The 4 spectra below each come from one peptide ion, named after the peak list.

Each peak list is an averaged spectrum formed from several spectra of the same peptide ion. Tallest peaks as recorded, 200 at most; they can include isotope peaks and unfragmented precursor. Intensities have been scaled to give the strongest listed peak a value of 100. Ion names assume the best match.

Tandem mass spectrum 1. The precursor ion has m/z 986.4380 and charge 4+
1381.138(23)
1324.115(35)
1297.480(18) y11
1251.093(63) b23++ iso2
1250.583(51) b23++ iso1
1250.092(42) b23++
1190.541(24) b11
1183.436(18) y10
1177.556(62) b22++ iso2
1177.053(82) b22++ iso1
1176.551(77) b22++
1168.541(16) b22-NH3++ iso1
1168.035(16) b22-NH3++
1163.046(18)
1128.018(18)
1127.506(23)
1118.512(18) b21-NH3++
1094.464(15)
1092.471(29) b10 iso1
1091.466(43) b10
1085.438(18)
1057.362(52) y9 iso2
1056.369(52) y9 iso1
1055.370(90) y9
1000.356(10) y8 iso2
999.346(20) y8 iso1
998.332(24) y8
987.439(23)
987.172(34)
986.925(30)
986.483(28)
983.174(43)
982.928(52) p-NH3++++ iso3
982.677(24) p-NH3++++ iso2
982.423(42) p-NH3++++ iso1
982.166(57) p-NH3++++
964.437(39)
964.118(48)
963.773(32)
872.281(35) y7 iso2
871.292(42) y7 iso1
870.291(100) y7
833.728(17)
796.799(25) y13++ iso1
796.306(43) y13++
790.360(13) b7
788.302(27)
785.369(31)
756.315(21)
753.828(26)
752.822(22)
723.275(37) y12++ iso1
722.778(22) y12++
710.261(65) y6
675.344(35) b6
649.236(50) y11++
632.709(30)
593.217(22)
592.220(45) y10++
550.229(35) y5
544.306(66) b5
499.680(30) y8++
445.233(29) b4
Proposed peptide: SPFIVMDDADVDQAVELAHQAVFFNQGQC[+57.0215]C[+57.0215]C[+57.0215]AGSR, probability 90%

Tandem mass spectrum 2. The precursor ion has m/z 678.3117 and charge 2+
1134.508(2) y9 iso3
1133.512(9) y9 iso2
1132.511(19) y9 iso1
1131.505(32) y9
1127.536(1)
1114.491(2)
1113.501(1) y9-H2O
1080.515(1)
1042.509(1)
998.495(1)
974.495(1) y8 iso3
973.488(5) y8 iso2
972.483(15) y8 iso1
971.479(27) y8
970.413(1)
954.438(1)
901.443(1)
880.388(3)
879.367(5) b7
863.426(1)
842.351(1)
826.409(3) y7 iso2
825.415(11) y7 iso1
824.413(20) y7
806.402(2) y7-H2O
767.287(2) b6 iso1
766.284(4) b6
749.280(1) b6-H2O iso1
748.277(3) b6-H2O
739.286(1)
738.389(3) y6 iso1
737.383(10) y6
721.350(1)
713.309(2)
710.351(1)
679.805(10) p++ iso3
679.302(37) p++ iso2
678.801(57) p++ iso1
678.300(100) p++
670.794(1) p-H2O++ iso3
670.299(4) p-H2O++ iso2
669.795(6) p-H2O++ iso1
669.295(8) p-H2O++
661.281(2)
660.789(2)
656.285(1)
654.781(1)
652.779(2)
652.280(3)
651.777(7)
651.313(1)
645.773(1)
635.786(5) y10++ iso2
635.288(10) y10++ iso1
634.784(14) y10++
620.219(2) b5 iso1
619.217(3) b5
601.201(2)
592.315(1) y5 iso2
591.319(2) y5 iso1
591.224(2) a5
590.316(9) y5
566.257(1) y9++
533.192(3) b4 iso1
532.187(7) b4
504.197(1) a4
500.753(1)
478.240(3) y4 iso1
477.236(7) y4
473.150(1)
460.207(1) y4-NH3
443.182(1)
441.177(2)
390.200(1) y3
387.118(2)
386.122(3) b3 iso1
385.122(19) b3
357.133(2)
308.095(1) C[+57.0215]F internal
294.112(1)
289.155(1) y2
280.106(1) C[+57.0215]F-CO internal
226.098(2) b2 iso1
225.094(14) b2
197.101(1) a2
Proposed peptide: SHC[+57.0215]FSFLSTNR, probability 99%

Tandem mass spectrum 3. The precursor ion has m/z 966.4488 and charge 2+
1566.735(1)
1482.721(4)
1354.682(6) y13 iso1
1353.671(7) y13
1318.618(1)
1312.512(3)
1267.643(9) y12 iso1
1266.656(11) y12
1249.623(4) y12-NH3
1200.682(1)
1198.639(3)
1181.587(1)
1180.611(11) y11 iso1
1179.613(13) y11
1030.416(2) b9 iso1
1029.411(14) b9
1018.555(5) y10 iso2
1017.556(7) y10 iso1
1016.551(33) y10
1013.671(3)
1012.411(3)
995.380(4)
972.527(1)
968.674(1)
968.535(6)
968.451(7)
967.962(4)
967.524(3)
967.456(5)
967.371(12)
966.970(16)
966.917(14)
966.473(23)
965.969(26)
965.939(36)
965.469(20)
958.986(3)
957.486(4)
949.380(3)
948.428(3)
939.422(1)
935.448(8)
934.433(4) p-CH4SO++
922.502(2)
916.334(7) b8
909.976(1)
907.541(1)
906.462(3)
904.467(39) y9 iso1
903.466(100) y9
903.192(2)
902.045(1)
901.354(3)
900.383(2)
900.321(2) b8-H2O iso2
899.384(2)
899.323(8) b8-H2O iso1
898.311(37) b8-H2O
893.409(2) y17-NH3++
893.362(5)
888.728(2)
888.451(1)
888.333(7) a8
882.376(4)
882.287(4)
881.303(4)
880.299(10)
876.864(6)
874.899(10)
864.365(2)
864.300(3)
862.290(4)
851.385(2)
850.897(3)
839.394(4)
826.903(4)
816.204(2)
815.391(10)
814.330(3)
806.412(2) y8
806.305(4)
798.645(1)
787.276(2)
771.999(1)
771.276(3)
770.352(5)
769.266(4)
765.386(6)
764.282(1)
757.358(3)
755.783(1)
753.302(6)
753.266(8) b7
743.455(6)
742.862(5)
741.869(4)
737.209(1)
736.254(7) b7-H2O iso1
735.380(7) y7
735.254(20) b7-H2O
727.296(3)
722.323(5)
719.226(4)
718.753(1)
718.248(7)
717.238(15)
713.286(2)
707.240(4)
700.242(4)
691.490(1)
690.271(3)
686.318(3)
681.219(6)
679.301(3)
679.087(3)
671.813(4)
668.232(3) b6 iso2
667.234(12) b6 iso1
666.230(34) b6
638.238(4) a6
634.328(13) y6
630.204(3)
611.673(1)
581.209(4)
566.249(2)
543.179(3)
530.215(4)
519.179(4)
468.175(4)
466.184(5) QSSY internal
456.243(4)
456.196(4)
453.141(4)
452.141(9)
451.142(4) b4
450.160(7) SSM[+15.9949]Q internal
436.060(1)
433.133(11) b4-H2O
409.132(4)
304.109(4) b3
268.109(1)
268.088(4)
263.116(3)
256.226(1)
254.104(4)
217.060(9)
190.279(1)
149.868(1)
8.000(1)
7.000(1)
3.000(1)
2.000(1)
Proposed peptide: [+42.0106]-SSSM[+15.9949]QSSYLPATTESVAK, probability 99%

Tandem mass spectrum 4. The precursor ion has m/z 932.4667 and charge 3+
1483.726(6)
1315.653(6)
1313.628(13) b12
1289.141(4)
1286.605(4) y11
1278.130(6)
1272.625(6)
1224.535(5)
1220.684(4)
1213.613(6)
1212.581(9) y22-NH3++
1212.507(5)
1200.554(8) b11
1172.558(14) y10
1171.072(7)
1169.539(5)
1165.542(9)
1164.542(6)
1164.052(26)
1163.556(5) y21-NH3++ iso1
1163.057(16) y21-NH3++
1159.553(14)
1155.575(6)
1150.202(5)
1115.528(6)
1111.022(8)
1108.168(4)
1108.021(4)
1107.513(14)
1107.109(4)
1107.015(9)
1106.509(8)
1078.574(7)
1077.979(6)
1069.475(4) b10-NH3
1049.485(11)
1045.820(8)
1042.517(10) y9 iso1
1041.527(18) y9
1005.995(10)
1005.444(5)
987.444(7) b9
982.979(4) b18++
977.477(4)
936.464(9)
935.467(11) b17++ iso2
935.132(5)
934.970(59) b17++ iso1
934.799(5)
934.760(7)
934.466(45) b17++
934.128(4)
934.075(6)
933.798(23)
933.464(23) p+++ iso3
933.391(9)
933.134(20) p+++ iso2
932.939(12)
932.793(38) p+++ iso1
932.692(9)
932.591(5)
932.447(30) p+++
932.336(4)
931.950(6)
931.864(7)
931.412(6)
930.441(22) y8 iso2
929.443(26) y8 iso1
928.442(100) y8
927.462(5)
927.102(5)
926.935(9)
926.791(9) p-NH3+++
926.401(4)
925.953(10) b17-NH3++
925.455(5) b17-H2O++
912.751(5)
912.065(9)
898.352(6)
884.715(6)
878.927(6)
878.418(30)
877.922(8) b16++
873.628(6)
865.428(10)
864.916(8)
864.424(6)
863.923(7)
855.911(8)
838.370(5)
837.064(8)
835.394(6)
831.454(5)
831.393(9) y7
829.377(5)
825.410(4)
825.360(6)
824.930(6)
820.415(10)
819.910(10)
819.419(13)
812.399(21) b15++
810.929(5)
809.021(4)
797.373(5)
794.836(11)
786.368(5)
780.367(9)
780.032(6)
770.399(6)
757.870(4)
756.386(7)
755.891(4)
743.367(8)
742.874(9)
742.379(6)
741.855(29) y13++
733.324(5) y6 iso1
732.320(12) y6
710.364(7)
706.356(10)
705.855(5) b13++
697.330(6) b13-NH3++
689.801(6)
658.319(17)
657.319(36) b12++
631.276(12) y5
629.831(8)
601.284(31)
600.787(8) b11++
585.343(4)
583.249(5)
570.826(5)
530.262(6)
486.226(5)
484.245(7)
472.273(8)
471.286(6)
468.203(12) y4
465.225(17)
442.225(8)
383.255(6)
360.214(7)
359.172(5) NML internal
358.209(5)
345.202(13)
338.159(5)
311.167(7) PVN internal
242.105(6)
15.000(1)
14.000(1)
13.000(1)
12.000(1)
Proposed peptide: TRPVGMSEEVNLPVNMLPVTYPQSH, probability 90%

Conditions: The specimen is from Zea mays. Note that fragmentation was by CID.